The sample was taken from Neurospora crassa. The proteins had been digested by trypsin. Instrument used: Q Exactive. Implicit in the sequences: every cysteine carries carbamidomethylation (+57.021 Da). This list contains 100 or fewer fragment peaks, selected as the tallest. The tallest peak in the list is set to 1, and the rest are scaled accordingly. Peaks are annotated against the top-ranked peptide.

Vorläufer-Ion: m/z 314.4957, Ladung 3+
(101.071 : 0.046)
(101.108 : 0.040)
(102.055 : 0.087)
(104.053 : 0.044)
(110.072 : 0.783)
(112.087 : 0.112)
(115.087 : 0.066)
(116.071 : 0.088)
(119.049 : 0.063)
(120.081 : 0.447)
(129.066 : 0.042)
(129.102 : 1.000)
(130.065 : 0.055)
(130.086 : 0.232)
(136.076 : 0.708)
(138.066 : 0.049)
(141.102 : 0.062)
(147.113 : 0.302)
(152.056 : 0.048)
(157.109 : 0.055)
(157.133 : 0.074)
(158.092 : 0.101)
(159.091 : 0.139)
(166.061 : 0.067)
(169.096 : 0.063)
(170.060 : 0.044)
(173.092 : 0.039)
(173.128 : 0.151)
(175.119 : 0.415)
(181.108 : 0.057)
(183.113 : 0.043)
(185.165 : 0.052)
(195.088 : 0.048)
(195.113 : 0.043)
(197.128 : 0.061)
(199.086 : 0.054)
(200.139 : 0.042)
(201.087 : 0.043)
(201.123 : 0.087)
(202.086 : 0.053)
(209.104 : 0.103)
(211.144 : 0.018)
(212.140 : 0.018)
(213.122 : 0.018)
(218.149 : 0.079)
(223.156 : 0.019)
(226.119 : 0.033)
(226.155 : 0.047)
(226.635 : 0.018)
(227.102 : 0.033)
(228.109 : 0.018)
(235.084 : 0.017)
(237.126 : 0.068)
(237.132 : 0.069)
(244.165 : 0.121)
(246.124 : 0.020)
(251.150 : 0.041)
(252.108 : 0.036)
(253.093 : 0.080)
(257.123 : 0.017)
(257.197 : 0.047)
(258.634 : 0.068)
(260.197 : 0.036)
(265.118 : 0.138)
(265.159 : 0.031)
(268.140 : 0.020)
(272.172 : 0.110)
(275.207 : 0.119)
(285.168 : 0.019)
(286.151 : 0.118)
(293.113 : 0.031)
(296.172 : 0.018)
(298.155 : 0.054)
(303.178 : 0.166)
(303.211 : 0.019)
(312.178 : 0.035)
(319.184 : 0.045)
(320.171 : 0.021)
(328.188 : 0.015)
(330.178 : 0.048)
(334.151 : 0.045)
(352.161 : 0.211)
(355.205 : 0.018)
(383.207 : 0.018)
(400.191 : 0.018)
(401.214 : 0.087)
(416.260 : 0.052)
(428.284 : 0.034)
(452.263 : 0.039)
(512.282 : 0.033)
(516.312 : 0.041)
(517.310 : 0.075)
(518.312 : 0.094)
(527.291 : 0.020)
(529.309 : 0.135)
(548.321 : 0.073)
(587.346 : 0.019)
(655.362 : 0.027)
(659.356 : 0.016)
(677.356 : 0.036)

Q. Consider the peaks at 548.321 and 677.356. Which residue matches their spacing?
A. The difference is 129.035, which corresponds to glutamate (E), residue mass 129.043.

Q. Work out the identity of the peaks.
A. 101.108 -> imm. K, 102.055 -> imm. E, 129.102 -> y1-H2O, 130.086 -> y1-NH3, 136.076 -> imm. Y, 147.113 -> y1, 159.091 -> imm. W, 237.126 -> a2, 257.197 -> y2-H2O, 265.118 -> b2, 275.207 -> y2, 330.178 -> y5-H2O 2+, 548.321 -> y4, 659.356 -> y5-H2O, 677.356 -> y5

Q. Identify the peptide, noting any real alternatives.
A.
1. TYESWKK (good, 85%)
2. something unlisted (speculative, 15%)

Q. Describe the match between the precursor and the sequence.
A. Compared with the calculated m/z (314.4958), the error amounts to -0.2 ppm.